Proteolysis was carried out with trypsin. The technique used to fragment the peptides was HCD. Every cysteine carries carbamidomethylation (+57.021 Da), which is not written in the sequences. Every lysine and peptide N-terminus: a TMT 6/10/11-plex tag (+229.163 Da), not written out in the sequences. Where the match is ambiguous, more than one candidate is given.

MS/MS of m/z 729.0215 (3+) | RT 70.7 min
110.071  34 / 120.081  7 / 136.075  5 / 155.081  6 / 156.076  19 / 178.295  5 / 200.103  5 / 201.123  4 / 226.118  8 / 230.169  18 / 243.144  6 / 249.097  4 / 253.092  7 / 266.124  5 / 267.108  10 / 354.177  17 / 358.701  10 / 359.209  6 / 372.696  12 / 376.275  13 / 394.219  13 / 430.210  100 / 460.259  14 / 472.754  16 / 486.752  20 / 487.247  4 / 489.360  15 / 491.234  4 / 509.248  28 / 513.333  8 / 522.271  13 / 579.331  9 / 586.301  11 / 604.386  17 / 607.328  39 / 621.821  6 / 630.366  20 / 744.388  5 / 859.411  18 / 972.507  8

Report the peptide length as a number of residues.
Number of residues: 18.

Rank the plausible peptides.
ETFHDIAQAASEFPGAQH [99%]

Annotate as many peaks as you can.
ion	m/z
y1	156.076
y5	509.248
b1	359.209
b2	460.259
b3	607.328
b4	744.388
b4 2+	372.696
b5	859.411
b5 2+	430.210
b6	972.507
b6 2+	486.752
b7 2+	522.271
b8 2+	586.301
b9 2+	621.821
y2-H2O	266.124
y2-NH3	267.108
a3	579.331
int PG	155.081
int AQ	200.103
int PGA	226.118
int HD	253.092
int PGAQ	354.177
Imm-H	110.071
Imm-F	120.081
cleaved tag	230.169

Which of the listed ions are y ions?
y1 and y5.

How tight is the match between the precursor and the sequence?
Calculation gives m/z 729.0219, hence an error of -0.6 ppm.

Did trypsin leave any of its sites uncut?
No.

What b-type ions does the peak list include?
b1, b2, b3, b4, b5, b6, b7, b8 and b9.